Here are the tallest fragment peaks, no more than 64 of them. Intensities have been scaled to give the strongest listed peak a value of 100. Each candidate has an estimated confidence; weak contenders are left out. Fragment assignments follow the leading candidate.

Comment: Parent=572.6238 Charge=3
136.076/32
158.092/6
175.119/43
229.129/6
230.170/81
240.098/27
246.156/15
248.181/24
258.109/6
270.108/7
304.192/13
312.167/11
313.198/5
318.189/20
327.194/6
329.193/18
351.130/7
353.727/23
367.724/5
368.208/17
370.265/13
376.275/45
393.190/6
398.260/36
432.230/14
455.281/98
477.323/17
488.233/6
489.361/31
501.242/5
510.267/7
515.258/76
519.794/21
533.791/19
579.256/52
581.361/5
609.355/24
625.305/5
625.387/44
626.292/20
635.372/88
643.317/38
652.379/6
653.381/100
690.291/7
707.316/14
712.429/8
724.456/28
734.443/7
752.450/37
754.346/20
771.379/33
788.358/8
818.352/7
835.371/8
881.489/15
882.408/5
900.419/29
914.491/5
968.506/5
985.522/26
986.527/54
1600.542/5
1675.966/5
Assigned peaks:
175.119 → y1+ +R
246.156 → y2+ +A
393.190 → y3+ +M(ox)
579.256 → y5+ +GE
707.316 → y6+ +Q
835.371 → y7+ +Q
398.260 → b2+ +(tmt)-PA
455.281 → b3+ +G
653.381 → b5+ +PT
752.450 → b6+ +V
881.489 → b7+ +E
158.092 → y1-NH3+
229.129 → y2-NH3+
329.193 → y3-CH4SO+
515.258 → y5-CH4SO+
643.317 → y6-CH4SO+
690.291 → y6-NH3+
771.379 → y7-CH4SO+
818.352 → y7-NH3+
900.419 → y8-CH4SO+
635.372 → b5-H2O+
734.443 → b6-H2O+
370.265 → a2+
625.387 → a5+
724.456 → a6+
230.170 → tag ion
Proposed peptide: (tmt)-PAGPTVEQQGEM(ox)AR
Est. probability: 99%
Modifications: a TMT 6/10/11-plex tag on the N-terminus and oxidation on M12
Formula: C68[13C]4H119N20[15N]O25S
Bonds covered: 10 of 13
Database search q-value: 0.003
From protein: Delta-1-pyrroline-5-carboxylate synthase (ALDH18A1, P54886)
Location: 358-371
Species: Homo sapiens
Stretches of unproven order: P1-A2, P4-T5, G10-E11

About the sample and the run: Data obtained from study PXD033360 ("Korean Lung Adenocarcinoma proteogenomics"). The analysed material came from Homo sapiens. Conditions of this sample: material: lung tissue; clinical group: never-smoker lung adenocarcinoma without EGFR or ALK alteration; extract: tryptic peptides, high-pH reversed-phase fraction, global proteome; fraction: 12. Protease used: trypsin. The peptide ions were fragmented by HCD; the mass spectrometer was Q Exactive.